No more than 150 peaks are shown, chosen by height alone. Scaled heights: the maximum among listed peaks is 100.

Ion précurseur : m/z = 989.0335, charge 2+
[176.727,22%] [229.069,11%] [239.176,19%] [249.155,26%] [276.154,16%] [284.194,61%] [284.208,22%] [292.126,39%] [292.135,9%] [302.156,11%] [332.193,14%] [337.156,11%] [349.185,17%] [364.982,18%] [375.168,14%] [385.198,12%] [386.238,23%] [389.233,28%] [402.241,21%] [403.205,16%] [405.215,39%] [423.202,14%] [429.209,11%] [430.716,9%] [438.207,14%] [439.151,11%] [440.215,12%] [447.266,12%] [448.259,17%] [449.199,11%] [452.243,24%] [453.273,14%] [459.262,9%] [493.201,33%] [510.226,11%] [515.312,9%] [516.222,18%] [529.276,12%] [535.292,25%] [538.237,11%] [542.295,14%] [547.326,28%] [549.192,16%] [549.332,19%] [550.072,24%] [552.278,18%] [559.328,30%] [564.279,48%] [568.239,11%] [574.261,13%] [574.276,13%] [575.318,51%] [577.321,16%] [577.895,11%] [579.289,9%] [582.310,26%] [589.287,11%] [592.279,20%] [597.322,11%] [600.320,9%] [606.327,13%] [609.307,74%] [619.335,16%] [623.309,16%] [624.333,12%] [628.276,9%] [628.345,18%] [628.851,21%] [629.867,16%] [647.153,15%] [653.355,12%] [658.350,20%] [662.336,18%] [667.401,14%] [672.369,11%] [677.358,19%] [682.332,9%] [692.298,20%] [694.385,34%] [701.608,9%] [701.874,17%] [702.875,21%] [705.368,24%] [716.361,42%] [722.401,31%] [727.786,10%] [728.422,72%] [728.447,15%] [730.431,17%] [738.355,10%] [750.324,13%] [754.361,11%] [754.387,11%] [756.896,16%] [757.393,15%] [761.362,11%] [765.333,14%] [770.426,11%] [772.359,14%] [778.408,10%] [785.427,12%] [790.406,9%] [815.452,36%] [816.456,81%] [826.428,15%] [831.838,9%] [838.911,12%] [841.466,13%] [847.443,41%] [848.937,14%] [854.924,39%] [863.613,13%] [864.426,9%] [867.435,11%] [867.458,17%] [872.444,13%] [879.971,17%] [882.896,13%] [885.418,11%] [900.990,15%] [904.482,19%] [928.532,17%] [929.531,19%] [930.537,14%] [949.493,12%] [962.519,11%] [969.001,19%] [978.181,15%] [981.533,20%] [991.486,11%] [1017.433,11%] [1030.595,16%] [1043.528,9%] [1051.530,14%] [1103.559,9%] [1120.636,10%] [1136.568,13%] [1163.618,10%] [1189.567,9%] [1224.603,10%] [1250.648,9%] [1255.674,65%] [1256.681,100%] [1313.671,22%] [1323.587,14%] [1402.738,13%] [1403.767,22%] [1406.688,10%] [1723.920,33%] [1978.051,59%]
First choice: AVIYQFPETLSPEILEK (very strong, 99%)
Modifications: none
Chemical formula: C93H145N19O28
Calculated mass: 1976.0506 Da
Error: +0.9 ppm
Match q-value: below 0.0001
Protein: P25 protein (obr1, P30821)
Protein's organism: Schizosaccharomyces pombe
Observed mass: 1976.052 Da
Residues the ladder does not order: A1-I3, P7-T9, P12-I14, E16-K17
Interpreted peaks:
1256.681 y(11) iso1
728.422 y(6)
1255.674 y(11)
284.194 b(3)
575.318 b(5)
847.443 y(14)++
405.215 int IYQ
815.452 y(7)
722.401 b(6)
547.326 a(5)
389.233 y(3)
582.310 int PEILE
705.368 b(6)-NH3
628.851 y(11)++ iso1
929.531 y(8) iso1
628.345 y(11)++
552.278 int IYQF
701.874 y(12)++
928.532 y(8)
619.335 y(11)-H2O++
756.896 y(13)-H2O++
276.154 y(2)
757.393 y(13)-H2O++ iso1
930.537 y(8) iso2
453.273 int PEIL
1402.738 y(12)
447.266 b(4)
838.911 y(14)-NH3++

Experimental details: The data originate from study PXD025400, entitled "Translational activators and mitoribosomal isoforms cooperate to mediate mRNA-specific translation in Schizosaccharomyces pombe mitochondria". Species of origin: Schizosaccharomyces pombe 927. Sample details: material: mitochondria; extract: anti-cMyc immunoprecipitate. Enzyme: trypsin. For these measurements the instrument was timsTOF Pro.